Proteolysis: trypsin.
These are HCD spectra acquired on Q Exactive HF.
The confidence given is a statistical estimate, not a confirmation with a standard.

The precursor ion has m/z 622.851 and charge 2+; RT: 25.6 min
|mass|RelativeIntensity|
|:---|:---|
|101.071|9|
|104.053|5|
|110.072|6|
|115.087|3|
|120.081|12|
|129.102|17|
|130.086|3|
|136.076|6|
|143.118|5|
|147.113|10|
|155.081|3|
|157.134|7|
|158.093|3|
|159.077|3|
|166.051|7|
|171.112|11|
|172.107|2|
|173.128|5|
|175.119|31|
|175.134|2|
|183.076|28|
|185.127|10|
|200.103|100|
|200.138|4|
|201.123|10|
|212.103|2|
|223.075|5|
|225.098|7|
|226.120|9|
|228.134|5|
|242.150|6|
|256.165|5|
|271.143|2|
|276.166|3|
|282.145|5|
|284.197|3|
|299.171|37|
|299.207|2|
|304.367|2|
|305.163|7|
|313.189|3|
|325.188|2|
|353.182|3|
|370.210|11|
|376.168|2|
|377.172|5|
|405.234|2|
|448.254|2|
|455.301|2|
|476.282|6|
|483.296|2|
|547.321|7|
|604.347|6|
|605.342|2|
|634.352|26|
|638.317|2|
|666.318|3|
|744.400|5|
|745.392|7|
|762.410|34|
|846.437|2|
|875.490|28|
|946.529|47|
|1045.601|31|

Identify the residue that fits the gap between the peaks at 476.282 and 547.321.
They sit 71.039 apart, and that matches alanine (A) (residue mass 71.037).

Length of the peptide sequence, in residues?
Peptide length = 12 residues.

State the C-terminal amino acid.
Arginine (R).

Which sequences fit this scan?
AQVALQSASLTR
Probability: 99%
Alternative assignments: nothing close

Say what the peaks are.
mz,ion
101.071,immonium Q
143.118,int VA-CO
157.134,int AL-CO
158.093,y1-NH3
159.077,int SA
171.112,int VA
172.107,a2
173.128,int SL-CO
175.119,y1
183.076,b2-NH3
185.127,int AL
200.103,b2
200.138,int QV-CO
201.123,int SL
228.134,int QV
242.150,int LQ
276.166,y2
282.145,b3-NH3
284.197,int VAL
299.171,b3
313.189,int ALQ
353.182,b4-NH3
370.210,b4
476.282,y4
483.296,b5
547.321,y5
634.352,y6
744.400,y7-H2O
745.392,y7-NH3
762.410,y7
875.490,y8
946.529,y9
1045.601,y10

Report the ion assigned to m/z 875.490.
Peak at m/z 875.490, assigned y8: the last 8 residues (LQSASLTR), charge 1+.

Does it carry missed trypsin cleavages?
None were missed.